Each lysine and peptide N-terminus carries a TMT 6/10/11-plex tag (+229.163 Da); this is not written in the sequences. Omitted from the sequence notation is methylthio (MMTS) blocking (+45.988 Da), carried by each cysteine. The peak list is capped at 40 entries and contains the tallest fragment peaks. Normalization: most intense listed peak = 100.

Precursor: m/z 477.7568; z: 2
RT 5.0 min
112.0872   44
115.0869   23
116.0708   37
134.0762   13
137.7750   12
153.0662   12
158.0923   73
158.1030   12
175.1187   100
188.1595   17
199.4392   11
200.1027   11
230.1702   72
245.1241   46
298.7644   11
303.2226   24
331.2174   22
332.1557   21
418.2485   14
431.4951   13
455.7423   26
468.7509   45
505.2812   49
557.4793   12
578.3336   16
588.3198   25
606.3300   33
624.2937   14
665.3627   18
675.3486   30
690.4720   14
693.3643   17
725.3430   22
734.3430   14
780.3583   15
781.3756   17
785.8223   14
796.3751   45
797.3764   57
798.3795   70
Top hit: TSSTSSR [0.95]
Molecular formula: C34[13C]4H68N11[15N]O16
Monoisotopic mass: 953.4981 Da
Error: +1.0 ppm
Intensity explained: 58%
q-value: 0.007
Explained peaks: y1 (175.1187), y1-NH3 (158.0923), whole tag (230.1702), b3 (505.2812), y2-NH3 (245.1241), precursor-H2O++ (468.7509), immonium R-NH3 (112.0872), b4 (606.3300), b5-H2O (675.3486), b4-H2O (588.3198), a1 (303.2226), b1 (331.2174), y3-NH3 (332.1557), a5 (665.3627), b5 (693.3643), a4 (578.3336), y6 (624.2937), b2 (418.2485)

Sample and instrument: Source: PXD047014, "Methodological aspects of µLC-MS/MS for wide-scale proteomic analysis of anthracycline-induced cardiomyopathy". The specimen is from Oryctolagus cuniculus. Recorded for this sample: strain: New Zealand White; material: left ventricular myocardium; tmt channels: daunorubicin-treated and saline control, 3 animals each. Enzyme used for proteolysis: trypsin. Spectra from Q Exactive, fragmentation method HCD.